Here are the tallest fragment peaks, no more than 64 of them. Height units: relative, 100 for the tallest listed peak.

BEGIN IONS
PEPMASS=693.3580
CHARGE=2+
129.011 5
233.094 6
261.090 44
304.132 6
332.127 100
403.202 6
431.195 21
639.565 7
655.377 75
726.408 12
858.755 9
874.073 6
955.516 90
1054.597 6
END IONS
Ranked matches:
1. M(+31.99)PAVGATAPPVGSAK - 0.40
Observed mass: 1384.701 Da
Annotated peaks: b3 = 332.127, y11 = 955.516, y7 = 655.377, b2 = 261.090, b4 = 431.195, y8 = 726.408, a3 = 304.132, a2 = 233.094, a4 = 403.202

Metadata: Species of origin: Flavobacterium johnsoniae. Sample conditions: strain: CJ1827 (streptomycin-resistant derivative of ATCC 17061); material: cell lysate; medium: Casitone Yeast Extract (CYE); extract: anti-GFP co-immunoprecipitation after DSSO cross-linking. Cleavage enzyme: trypsin. Spectra were acquired on Q Exactive Plus. Charge deconvolution was applied to those fragments whose charge was readable.